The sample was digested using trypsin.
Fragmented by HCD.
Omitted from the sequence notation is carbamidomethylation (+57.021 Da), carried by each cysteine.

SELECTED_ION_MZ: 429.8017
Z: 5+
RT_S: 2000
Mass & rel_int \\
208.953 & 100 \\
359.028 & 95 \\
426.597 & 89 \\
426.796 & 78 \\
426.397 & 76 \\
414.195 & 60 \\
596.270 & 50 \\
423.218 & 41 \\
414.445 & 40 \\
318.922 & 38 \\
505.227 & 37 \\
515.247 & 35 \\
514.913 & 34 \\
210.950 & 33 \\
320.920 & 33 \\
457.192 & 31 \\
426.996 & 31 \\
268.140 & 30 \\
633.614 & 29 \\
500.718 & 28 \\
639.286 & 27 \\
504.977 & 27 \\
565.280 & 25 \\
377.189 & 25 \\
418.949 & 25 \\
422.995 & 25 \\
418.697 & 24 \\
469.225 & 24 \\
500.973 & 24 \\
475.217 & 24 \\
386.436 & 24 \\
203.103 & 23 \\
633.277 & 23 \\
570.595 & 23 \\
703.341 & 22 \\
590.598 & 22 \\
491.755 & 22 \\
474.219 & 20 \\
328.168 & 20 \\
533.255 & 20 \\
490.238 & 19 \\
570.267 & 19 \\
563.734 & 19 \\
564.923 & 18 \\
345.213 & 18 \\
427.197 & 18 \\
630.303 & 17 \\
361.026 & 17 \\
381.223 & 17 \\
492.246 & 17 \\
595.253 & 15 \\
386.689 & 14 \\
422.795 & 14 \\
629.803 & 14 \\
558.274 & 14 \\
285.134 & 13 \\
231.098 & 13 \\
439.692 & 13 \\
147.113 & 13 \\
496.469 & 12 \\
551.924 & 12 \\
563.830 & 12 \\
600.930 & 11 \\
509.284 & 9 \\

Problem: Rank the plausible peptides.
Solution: KTEDEHFEFHSRPCPTK
How sure: 0.99

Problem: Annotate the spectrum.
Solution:
parent-NH3⁵⁺+i: 426.597
parent-NH3⁵⁺+2i: 426.796
parent-NH3⁵⁺: 426.397
int RPC: 414.195
y14³⁺: 596.270
y7²⁺: 423.218
y12³⁺+i: 515.247
y12³⁺: 514.913
b4-NH3: 457.192
parent-NH3⁵⁺+3i: 426.996
b15³⁺+i: 633.614
y15³⁺: 639.286
y9²⁺: 565.280
y9³⁺: 377.189
y11³⁺: 469.225
b15³⁺: 633.277
y11²⁺: 703.341
b4: 474.219
y8³⁺: 328.168
y3: 345.213
y10²⁺+i: 630.303
y10²⁺: 629.803
y1: 147.113
b14³⁺: 600.930

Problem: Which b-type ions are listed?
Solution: b4, b14 and b15.

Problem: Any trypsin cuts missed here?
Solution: The missed-cleavage count is 1, with no cut after K1.

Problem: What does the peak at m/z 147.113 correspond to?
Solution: It is y1 at m/z 147.113: the last residue (K), charge 1+.

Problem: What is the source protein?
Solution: Targeting protein for Xklp2 (TPX2, Q9ULW0), residues 449 to 465.